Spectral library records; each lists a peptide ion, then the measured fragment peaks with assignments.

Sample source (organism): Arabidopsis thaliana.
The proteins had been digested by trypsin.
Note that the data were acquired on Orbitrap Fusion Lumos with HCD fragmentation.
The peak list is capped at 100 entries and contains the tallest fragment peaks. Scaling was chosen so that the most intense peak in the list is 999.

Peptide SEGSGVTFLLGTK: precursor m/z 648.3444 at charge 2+
	114.028  48
	115.718  46
	118.804  48
	120.081  95 [Imm-F]
	126.054  62
	129.102  146 [y1-H2O]
	133.085  66
	136.142  60
	147.113  125 [y1]
	154.050  134
	155.732  59
	171.076  189
	173.128  104 [VT-CO internal]
	178.340  224
	189.087  999 [a2]
	191.525  66
	201.124  80 [VT internal]
	217.082  630 [b2]
	225.208  63
	273.154  90
	274.104  189 [b3]
	298.107  81
	305.183  321 [y3]
	312.194  144
	382.133  95
	400.150  76 [b5-H2O]
	418.266  189 [y4]
	425.278  80
	531.352  172 [y5]
	563.301  113
	596.055  110
	630.354  93
	678.423  222 [y6]
	734.411  219
	759.368  262
	779.468  840 [y7]
	872.450  147
	878.536  113 [y8]
	935.560  308 [y9]
	1022.585  129 [y10]
	1061.616  100
	1079.615  794 [y11]
	1098.610  92
Confidence: confident, 99%